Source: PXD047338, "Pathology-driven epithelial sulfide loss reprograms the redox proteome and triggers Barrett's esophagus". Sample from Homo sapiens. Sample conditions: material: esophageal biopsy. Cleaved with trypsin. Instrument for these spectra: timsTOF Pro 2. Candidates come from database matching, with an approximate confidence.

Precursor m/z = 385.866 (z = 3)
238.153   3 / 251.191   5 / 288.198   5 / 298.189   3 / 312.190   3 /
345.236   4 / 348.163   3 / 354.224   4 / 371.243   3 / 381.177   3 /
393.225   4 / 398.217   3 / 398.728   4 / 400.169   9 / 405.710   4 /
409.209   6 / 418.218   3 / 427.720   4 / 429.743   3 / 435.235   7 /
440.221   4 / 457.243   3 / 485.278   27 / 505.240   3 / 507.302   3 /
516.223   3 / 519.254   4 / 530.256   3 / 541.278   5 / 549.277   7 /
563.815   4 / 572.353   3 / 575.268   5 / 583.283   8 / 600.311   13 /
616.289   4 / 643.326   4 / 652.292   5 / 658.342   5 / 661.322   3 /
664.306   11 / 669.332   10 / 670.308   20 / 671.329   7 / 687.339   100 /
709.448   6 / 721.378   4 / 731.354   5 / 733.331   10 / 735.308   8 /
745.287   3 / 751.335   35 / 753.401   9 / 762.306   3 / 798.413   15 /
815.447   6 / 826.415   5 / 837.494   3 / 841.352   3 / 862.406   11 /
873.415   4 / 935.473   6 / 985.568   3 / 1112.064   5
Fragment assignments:
  288.198 y2
  435.235 y3
  440.221 y7^2
  485.278 y4-CH4SO
  549.277 y4
  664.306 y5
  687.339 y6-CH4SO
  733.331 y6-H2O
  751.335 y6
  862.406 y7-NH3
Peptide matches:
* YLKSDNM[+15.9949]IR | 0.99
Modified residues: oxidation on M7 | Monoisotopic mass: 1154.5754 Da | Matched intensity: 44% | Bonds covered: 6 of 8 | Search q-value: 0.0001 | Protein match: Protein-glutamine gamma-glutamyltransferase E (TGM3, Q08188) | Location: 563-571 | Precursor neutral mass: 1154.576 Da